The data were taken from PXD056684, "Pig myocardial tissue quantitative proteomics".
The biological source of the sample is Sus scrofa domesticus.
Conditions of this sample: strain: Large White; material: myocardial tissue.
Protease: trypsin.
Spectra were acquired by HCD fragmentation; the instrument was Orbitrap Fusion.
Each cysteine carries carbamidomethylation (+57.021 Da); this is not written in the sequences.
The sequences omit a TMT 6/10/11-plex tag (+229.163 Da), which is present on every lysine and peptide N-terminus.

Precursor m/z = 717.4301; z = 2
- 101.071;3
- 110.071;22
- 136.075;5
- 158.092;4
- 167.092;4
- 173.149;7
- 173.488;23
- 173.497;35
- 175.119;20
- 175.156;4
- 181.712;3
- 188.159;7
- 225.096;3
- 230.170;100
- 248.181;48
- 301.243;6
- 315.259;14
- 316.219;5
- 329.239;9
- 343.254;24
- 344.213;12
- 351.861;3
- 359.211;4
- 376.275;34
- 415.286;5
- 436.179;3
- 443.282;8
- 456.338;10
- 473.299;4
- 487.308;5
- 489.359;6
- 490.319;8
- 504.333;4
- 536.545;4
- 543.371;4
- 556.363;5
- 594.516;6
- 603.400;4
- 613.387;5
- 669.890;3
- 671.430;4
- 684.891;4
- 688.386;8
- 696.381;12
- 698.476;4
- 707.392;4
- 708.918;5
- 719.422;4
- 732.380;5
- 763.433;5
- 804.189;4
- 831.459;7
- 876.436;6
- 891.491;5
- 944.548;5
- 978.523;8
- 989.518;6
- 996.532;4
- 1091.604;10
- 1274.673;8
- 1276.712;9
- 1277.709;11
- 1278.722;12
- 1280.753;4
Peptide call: IISQCLNK 0.99
Mods: only the fixed ones
Formula: C57[13C]8H114N14[15N]2O17S
Monoisotopic mass: 1432.8478 Da
Mass error: -1.5 ppm
Share of listed intensity explained: 39%
Bonds covered: 7 of 7
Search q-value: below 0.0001
Measured neutral mass: 1432.846 Da
Marked peaks:
376.275  y1
490.319  y2
603.400  y3
763.433  y4
891.491  y5
978.523  y6
1091.604  y7
343.254  b1
456.338  b2
543.371  b3
671.430  b4
831.459  b5
944.548  b6
315.259  a1
708.918  precursor-NH3++
101.071  imm Q
230.170  whole tag